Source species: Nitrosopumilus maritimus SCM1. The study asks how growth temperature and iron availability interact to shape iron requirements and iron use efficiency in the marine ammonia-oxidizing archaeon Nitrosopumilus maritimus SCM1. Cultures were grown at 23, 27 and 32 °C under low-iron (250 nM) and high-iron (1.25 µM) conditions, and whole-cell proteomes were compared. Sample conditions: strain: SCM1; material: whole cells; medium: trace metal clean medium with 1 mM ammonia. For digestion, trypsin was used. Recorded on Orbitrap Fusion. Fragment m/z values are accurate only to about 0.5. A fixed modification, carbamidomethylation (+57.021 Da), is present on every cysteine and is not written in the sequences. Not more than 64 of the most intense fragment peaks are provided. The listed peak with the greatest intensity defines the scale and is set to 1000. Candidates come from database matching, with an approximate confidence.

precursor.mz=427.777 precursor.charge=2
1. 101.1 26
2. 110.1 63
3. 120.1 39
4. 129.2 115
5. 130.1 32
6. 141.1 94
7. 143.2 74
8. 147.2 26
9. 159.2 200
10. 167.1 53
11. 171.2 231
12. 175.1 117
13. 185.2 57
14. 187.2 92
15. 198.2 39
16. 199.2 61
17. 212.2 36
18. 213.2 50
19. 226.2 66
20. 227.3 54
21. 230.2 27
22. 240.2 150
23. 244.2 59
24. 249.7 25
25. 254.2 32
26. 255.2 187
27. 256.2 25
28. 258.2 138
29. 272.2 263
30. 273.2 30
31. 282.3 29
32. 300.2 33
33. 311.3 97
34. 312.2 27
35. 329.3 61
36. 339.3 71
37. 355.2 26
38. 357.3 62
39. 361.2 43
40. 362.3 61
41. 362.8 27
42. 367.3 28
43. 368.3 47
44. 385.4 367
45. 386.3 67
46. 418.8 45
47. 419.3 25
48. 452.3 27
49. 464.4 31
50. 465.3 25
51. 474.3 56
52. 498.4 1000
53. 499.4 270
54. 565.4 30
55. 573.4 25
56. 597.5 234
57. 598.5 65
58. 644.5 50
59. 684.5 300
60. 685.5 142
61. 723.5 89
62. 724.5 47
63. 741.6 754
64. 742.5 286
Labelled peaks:
mz,ion
498.4,y4
741.6,y7
385.4,y3
684.5,y6
742.5,y7 M+1
499.4,y4 M+1
272.2,y2
597.5,y5
171.2,b2
255.2,y2-NH3
240.2,b3-H2O
685.5,y6 M+1
258.2,b3
175.1,y1
723.5,y7-H2O
143.2,a2
339.3,b4-H2O
386.3,y3 M+1
598.5,y5 M+1
357.3,b4
329.3,a4
368.3,y3-NH3
254.2,y2-H2O
565.4,b6-H2O
367.3,y3-H2O
230.2,a3
452.3,b5-H2O
Interpretation: LGSVILPR
ID confidence: 0.99
Mods: none
Chemical formula: C39H71N11O10
Theoretical neutral mass: 853.5385 Da
Share of listed intensity explained: 73%
Cleavages seen: 7 of 7
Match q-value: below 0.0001
Taxon: Nitrosopumilus maritimus
Neutral mass: 853.539 Da
Order taken from the database: none